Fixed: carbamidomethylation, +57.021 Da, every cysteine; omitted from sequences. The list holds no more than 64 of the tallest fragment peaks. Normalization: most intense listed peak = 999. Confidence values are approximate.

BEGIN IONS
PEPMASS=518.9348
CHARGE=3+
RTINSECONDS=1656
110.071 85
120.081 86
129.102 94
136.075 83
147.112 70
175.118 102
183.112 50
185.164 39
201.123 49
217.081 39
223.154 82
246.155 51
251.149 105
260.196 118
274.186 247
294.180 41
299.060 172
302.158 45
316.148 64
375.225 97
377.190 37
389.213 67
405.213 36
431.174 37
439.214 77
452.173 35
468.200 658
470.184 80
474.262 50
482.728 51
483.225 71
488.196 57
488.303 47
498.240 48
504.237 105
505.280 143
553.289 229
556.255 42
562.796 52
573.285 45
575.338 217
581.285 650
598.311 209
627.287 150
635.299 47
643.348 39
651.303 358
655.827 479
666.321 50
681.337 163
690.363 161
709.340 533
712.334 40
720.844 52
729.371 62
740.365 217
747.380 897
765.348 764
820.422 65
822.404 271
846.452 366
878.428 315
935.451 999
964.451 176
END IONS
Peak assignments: 147.112 (y1 +K), 260.196 (y2 +L), 375.225 (y3 +D), 488.303 (y4 +L), 575.338 (y5 +S), 690.363 (y6 +D), 747.380 (y7 +G), 846.452 (y8 +V), 251.149 (b2 +HI), 468.200 (b4 +CG), 581.285 (b5 +L), 709.340 (b6 +Q), 129.102 (y1-H2O), 729.371 (y7-H2O), 223.154 (a2), 553.289 (a5), 316.148 (int DSL), 431.174 (int DSLD), 110.071 (H immonium)
Putative peptide: HICGLQVGDSLDLK
Match confidence: 0.99
Molecular formula: C66H111N19O22S
Calculated mass: 1553.7872 Da
Mass error: -3.0 ppm
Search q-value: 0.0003
Source protein: NADH-cytochrome b5 reductase (PPAR00522_LOCUS2090, A0A7S0ULK4)
Location: 124-137
Observed mass: 1553.783 Da
Order not shown by the fragments: H1-I2, C3-G4

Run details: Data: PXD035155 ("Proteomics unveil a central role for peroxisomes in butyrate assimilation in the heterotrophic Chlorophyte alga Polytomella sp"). Sample source (organism): Polytomella sp. SAG 198.80. Sample details: strain: SAG 198.80; material: cells; medium: HBP medium with butyrate (1 gC/L); time: exponential growth phase. Protein cleavage by trypsin. Data acquired on Q Exactive HF.